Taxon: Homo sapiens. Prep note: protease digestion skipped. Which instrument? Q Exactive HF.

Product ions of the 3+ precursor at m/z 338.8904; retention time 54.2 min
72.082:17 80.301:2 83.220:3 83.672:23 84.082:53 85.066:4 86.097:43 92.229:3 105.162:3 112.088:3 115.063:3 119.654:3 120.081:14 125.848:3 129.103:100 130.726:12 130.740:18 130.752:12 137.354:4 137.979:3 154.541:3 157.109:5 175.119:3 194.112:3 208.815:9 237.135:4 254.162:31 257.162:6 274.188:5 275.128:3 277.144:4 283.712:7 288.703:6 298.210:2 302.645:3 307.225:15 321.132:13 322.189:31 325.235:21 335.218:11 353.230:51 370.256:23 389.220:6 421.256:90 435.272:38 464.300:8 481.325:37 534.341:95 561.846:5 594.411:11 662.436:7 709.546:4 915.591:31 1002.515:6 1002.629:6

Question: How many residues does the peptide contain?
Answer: It contains 8 residues.

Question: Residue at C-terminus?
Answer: Valine, V.

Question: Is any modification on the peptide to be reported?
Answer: No, none.

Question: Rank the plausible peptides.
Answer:
  RPVKLFRV [0.99]

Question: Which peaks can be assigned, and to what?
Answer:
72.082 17 imm V
80.301 2 unassigned
83.220 3 unassigned
83.672 23 unassigned
84.082 53 imm K-17
85.066 4 unassigned
86.097 43 imm L/I
92.229 3 unassigned
105.162 3 unassigned
112.088 3 imm R-17
115.063 3 unassigned
119.654 3 unassigned
120.081 14 imm F
125.848 3 unassigned
129.103 100 unassigned
130.726 12 unassigned
130.740 18 unassigned
130.752 12 unassigned
137.354 4 unassigned
137.979 3 unassigned
154.541 3 unassigned
157.109 5 unassigned
175.119 3 unassigned
194.112 3 unassigned
208.815 9 unassigned
237.135 4 b2-17
254.162 31 b2
257.162 6 y2-17
274.188 5 y2
275.128 3 unassigned
277.144 4 unassigned
283.712 7 unassigned
288.703 6 b5-18^2+
298.210 2 unassigned
302.645 3 unassigned
307.225 15 unassigned
321.132 13 unassigned
322.189 31 unassigned
325.235 21 a3
335.218 11 b3-18
353.230 51 b3
370.256 23 unassigned
389.220 6 unassigned
421.256 90 y3
435.272 38 unassigned
464.300 8 b4-17
481.325 37 b4
534.341 95 y4
561.846 5 unassigned
594.411 11 b5
662.436 7 y5
709.546 4 unassigned
915.591 31 unassigned
1002.515 6 unassigned
1002.629 6 unassigned